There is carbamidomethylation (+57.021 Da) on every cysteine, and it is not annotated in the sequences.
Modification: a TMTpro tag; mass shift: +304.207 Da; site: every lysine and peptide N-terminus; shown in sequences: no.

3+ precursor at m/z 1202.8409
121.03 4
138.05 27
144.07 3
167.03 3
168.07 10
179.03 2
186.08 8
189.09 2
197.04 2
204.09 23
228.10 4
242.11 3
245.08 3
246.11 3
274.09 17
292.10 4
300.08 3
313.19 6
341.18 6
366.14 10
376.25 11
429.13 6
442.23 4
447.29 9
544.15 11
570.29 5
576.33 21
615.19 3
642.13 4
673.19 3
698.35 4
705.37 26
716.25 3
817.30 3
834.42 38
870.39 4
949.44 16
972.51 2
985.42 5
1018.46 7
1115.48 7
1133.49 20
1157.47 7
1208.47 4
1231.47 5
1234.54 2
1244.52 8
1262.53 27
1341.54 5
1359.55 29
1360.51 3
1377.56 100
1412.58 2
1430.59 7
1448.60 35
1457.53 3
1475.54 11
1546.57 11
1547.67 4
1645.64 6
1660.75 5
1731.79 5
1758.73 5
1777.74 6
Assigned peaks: y(14) (1208.47); y(21) (1777.74); b(1) (376.25); b(2) (447.29); b(3) (576.33); b(4) (705.37); b(5) (834.42); b(6) (949.44); b(8) (1231.47); b(9) (1360.51); b(10) (1475.54); b(11) (1546.57); b(12) (1645.64); b(13) (1758.73); y(2)-H2O (189.09); y(3)-H2O (246.11); b(7)-H3PO4 (1018.46); b(8)-H3PO4 (1133.49); b(9)-H3PO4 (1262.53); b(10)-H3PO4 (1377.56); b(10)-H2O (1457.53); b(11)-H3PO4 (1448.60); b(12)-H3PO4 (1547.67); b(13)-H3PO4 (1660.75); b(14)-H3PO4 (1731.79); internal PSG (242.11); internal ED (245.08); internal PSGV (341.18); internal PSGVT (442.23)
Top hit: AAEEEDS[+79.9663]DEDAVLAPSGVTGAGAGDDGDGQATGST
Match probability: 0.90
Runners-up: none
Bonds covered: 14 of 34 | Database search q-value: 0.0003 | Protein: Ran-binding protein 3 (Ranbp3, A0A8I5ZVI9) | Organism: Rattus norvegicus | Measured neutral mass: 3605.501 Da | Residues the ladder does not order: S7-D8, P15-A21, G22-T35

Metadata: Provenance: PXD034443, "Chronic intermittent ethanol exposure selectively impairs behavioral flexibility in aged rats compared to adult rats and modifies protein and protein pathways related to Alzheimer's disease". Sample species: Rattus norvegicus. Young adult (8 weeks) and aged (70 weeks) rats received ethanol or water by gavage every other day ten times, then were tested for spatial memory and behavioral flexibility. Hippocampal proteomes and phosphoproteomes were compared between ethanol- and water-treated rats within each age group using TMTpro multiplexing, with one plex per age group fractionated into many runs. The peptides result from digestion with trypsin. Analysis was carried out on Q Exactive HF.